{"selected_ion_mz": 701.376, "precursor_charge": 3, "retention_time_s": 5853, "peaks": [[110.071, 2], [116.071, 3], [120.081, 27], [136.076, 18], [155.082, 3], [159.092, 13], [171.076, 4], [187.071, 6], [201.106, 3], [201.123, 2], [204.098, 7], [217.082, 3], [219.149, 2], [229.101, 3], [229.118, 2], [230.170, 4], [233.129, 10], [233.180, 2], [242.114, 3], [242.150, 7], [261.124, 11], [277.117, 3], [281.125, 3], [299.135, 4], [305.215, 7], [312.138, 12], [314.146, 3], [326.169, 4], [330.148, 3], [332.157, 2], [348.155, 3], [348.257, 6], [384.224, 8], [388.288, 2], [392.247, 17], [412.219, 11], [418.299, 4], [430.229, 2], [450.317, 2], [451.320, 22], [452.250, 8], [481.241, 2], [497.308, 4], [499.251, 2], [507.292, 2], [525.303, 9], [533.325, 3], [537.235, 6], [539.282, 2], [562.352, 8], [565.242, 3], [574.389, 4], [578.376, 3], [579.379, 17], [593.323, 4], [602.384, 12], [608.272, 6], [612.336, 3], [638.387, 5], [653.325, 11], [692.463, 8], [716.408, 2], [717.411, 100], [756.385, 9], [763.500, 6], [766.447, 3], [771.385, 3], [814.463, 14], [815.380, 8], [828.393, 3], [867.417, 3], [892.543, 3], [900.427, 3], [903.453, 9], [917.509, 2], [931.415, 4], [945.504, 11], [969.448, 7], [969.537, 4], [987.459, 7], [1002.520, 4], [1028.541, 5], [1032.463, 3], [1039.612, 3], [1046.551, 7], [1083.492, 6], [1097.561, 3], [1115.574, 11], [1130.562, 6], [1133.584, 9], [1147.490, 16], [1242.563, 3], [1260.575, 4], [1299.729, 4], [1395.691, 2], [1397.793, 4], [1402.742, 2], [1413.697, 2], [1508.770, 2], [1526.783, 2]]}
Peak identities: 187.07 is y2-NH3+, 204.10 is y2+, 242.11 is int SPG, 299.14 is int PGSG, 305.22 is tag ion, 312.14 is int PMT-H2O, 314.15 is y3-H2O+, 326.17 is int PLD, 330.15 is int PMT, 332.16 is y3+, 392.25 is b1+, 412.22 is int PGSGL, 525.30 is int PGSGLI, 574.39 is a3+, 602.38 is b3+, 717.41 is b4+, 814.46 is b5+, 917.51 is a6+, 945.50 is b6+, 969.54 is y10+, 1028.54 is b7-H2O+, 1046.55 is b7+, 1115.57 is b8-H2O+, 1133.58 is b8+, 1413.70 is b12-H2O+, 1526.78 is b13-H2O+
First choice: [TMTpro]-SPLDPMTSPGSGLILQAN 99%
Mods: a TMTpro tag on the N-terminus
Elemental formula: C85[13C]7H153N21[15N]2O30S
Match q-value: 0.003
Termini: one end was not made by the enzyme

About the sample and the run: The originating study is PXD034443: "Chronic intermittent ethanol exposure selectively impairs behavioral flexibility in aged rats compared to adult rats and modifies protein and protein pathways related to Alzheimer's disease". Sample species: Rattus norvegicus. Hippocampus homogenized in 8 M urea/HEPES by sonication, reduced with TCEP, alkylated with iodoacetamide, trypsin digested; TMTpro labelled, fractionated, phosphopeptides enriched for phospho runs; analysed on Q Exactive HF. Experimental condition: material: hippocampus; time: aged (70 weeks old at start); tmt mix: ethanol gavage and water gavage rats; fraction: 4. Enzymatic digestion was performed using trypsin. Mass spectrometer used: Q Exactive HF.